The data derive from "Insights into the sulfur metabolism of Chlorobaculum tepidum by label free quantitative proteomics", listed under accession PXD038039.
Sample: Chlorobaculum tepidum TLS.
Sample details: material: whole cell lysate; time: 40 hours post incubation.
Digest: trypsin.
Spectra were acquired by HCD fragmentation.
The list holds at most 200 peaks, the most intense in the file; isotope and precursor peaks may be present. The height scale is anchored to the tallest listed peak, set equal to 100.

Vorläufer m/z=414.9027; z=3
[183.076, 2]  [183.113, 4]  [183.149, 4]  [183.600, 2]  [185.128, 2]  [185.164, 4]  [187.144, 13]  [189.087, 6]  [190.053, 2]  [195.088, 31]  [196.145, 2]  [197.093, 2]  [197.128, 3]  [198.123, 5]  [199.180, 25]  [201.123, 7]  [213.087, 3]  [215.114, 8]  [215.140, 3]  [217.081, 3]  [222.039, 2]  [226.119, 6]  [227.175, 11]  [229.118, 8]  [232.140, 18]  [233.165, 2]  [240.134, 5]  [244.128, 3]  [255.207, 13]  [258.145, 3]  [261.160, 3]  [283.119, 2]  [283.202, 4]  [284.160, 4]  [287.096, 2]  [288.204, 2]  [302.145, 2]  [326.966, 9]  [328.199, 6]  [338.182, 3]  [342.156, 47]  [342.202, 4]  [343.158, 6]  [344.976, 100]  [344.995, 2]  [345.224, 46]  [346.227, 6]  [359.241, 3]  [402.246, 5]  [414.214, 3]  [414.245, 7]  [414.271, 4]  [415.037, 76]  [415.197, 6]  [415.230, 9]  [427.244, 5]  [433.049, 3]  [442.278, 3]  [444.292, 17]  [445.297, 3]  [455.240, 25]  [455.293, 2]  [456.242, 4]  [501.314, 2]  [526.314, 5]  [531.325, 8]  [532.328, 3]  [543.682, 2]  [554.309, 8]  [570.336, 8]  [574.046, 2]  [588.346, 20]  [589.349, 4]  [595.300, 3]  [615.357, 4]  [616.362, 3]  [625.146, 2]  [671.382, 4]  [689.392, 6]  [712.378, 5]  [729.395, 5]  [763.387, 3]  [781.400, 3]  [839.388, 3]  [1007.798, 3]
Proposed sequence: GHFLVTGSVLGR (confidence 0.99)
Calculated mass: 1241.6881 Da
Bond coverage: 9 of 11
Protein's organism: Chlorobaculum tepidum
Precursor neutral mass: 1241.686 Da
Residues whose order the peaks leave open: G1-H2, G11-R12
Matched peaks: int. VT-H2O (183.113) | b2+ (195.088) | int. VT (201.123) | y2-NH3+ (215.114) | int. GSV-H2O (226.119) | y2+ (232.140) | int. FL-CO (233.165) | int. VTG-H2O (240.134) | int. GSV (244.128) | int. VTG (258.145) | int. FL (261.160) | y3-NH3+ (328.199) | b3+ (342.156) | b3+ isotope (343.158) | y3+ (345.224) | y3+ isotope (346.227) | a4+ (427.244) | y4+ (444.292) | y4+ isotope (445.297) | b4+ (455.240) | b4+ isotope (456.242) | a5+ (526.314) | y5+ (531.325) | y5+ isotope (532.328) | b5+ (554.309) | y6-H2O+ (570.336) | y6+ (588.346) | y6+ isotope (589.349) | y7-H2O+ (671.382) | y7+ (689.392) | b7+ (712.378) | b8-H2O+ (781.400)